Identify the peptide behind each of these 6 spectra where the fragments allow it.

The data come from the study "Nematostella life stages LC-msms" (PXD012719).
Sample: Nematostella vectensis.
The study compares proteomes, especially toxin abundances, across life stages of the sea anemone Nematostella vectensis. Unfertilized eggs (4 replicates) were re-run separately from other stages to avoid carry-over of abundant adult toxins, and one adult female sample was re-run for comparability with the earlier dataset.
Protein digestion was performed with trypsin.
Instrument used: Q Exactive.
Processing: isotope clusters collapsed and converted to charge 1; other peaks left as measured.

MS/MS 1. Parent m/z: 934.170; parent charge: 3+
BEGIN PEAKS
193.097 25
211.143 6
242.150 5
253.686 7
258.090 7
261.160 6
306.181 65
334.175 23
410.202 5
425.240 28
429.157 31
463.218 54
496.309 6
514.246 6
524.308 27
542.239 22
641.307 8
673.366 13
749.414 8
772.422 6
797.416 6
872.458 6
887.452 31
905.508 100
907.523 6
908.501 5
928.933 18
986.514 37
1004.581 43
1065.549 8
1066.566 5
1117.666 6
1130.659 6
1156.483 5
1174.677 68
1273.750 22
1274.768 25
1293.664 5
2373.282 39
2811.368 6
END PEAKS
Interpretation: [Carbamidomethyl]-YIEPIVDVPC[Carbamidomethyl]GNIVGLVGVDQFLVK [75%]
Peak annotations:
749.414 → y6
905.508 → y8
1004.581 → y9
1117.666 → y10
1174.677 → y11
1273.750 → y12
334.175 → b2
463.218 → b3
673.366 → b5
772.422 → b6
887.452 → b7
986.514 → b8
1065.549 → b9-H2O
193.097 → a1
306.181 → a2
211.143 → PI internal
258.090 → PC[Carbamidomethyl] internal
261.160 → FL internal
425.240 → PIVD internal
429.157 → PC[Carbamidomethyl]GN internal
524.308 → PIVDV internal
542.239 → PC[Carbamidomethyl]GNI internal
641.307 → PC[Carbamidomethyl]GNIV internal

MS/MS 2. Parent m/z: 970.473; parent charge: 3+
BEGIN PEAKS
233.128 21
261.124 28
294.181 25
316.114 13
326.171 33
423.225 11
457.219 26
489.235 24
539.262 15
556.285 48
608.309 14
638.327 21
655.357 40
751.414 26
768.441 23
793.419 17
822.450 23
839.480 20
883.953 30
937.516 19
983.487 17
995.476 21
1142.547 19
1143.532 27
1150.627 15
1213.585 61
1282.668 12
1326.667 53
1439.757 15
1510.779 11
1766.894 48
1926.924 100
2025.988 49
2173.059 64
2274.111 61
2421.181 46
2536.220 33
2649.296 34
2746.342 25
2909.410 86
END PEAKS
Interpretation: YPLDFTFVC[Carbamidomethyl]PTEIIAFSDRVDEFK [99%]
Peak annotations:
294.181 → y2
423.225 → y3
793.419 → y6
995.476 → y8
1142.547 → y9
1213.585 → y10
1326.667 → y11
1439.757 → y12
1766.894 → y15
883.953 → y15^2
1926.924 → y16
2025.988 → y17
2173.059 → y18
2274.111 → y19
2421.181 → y20
2536.220 → y21
2649.296 → y22
2746.342 → y23
261.124 → b2
489.235 → b4
983.487 → b8
233.128 → a2
2909.410 → parent
326.171 → PLD internal

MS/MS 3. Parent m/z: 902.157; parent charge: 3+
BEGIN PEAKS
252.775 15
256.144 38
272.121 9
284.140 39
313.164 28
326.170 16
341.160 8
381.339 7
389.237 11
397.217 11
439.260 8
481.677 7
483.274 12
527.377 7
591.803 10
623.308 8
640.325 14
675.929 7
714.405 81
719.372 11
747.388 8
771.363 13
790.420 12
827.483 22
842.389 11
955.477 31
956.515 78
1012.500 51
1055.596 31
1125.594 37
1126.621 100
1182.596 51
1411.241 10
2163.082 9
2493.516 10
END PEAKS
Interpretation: [Carbamyl]-FGIAHAMALGLGPWLAVEIPDLIEK [35%]
Peak annotations:
389.237 → y3
714.405 → y6
827.483 → y7
956.515 → y8
1055.596 → y9
1126.621 → y10
640.325 → b6
771.363 → b7
842.389 → b8
955.477 → b9
1012.500 → b10
1125.594 → b11
1182.596 → b12
591.803 → b12^2
256.144 → PW-CO internal
284.140 → PW internal
326.170 → IPD internal
341.160 → GPW internal

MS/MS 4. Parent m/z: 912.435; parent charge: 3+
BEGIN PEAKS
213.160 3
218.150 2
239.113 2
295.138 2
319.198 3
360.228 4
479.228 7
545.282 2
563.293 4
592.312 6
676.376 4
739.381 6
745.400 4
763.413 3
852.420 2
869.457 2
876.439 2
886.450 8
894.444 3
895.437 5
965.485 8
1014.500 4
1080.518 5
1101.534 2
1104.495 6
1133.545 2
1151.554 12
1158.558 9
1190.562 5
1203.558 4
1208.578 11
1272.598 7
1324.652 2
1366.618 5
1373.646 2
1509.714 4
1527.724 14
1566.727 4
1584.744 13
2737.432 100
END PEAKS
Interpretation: HTGPGILSMAN[Deamidated]AGPGTNGSQFFLC[Carbamidomethyl]TAK [99%]
Peak annotations:
218.150 → y2
319.198 → y3
479.228 → y4
592.312 → y5
739.381 → y6
886.450 → y7
1014.500 → y8
1101.534 → y9
1158.558 → y10
1272.598 → y11
1373.646 → y12
1527.724 → y14
1584.744 → y15
239.113 → b2
563.293 → b6
676.376 → b7
763.413 → b8
894.444 → b9
965.485 → b10
1080.518 → b11
1151.554 → b12
1208.578 → b13
1509.714 → y14-H2O
1566.727 → y15-H2O
545.282 → b6-H2O
745.400 → b8-H2O
876.439 → b9-H2O
1133.545 → b12-H2O
1190.562 → b13-H2O

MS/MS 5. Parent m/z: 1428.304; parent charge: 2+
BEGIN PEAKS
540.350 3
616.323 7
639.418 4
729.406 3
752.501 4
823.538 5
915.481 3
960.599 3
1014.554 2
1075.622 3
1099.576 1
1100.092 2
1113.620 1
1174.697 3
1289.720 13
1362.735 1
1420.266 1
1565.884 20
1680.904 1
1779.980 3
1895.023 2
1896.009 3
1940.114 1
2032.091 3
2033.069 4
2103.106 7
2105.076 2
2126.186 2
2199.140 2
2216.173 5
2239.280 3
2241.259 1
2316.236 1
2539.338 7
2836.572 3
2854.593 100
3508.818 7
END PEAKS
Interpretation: KAQLVVIAHDVDPIEIVVWLPALC[Carbamidomethyl]R at M+1 [99%]
Peak annotations:
616.323 → y5
729.406 → y6
915.481 → y7
1014.554 → y8
1113.620 → y9
1565.884 → y13
1680.904 → y14
1779.980 → y15
1895.023 → y16
2103.106 → y18
2216.173 → y19
540.350 → b5
639.418 → b6
752.501 → b7
823.538 → b8
960.599 → b9
1075.622 → b10
1174.697 → b11
1289.720 → b12
1940.114 → b18
2126.186 → b19
2239.280 → b20
2199.140 → y19-NH3
1100.092 → y19-NH3^2
2854.593 → parent

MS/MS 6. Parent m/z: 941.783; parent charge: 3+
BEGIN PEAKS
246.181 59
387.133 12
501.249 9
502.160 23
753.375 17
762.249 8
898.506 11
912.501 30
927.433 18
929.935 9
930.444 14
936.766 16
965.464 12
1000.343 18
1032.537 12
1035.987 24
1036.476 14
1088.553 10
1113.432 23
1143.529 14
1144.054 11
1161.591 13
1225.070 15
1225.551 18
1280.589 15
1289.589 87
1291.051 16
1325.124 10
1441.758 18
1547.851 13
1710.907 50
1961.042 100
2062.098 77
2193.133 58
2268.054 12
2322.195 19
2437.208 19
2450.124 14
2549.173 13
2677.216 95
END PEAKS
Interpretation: C[Pyro-carbamidomethyl]KDDEMTHLYTLIVRPDNTYEVK [70%]
Peak annotations:
246.181 → y2
753.375 → y6
965.464 → y8
1547.851 → y13
1710.907 → y14
912.501 → y15^2
1961.042 → y16
2062.098 → y17
2193.133 → y18
2322.195 → y19
1161.591 → y19^2
2437.208 → y20
387.133 → b3
502.160 → b4
762.249 → b6
1000.343 → b8
1113.432 → b9
929.935 → b15^2
1035.987 → b17^2
1143.529 → b19^2
1225.070 → b20^2
1289.589 → b21^2
2677.216 → b22
1088.553 → y18-NH3^2
2268.054 → b19-H2O
1280.589 → b21-H2O^2
930.444 → b15^2 iso1